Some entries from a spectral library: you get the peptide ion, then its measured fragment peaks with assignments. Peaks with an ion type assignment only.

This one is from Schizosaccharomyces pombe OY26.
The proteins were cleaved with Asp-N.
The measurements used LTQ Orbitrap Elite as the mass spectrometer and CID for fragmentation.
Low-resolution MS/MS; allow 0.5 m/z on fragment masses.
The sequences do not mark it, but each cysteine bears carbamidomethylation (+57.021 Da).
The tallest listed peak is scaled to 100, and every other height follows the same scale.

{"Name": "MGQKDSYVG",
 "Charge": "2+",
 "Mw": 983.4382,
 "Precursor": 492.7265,
 "mz_array": [175.05, 317.12, 398.92, 405.77, 455.34, 560.20, 647.30, 668.33, 778.34, 792.25, 793.26, 810.31, 811.31, 853.35],
 "intensity_array": [10, 6, 13, 25, 100, 10, 8, 9, 6, 7, 8, 90, 28, 10],
 "ion": ["y2", "b3", "y7^2", "b7^2", "b8^2", "b5", "b6", "y6", "y7-18", "b7-18", "b7-17", "b7", "b7+i", "y8"]}
How sure: very strong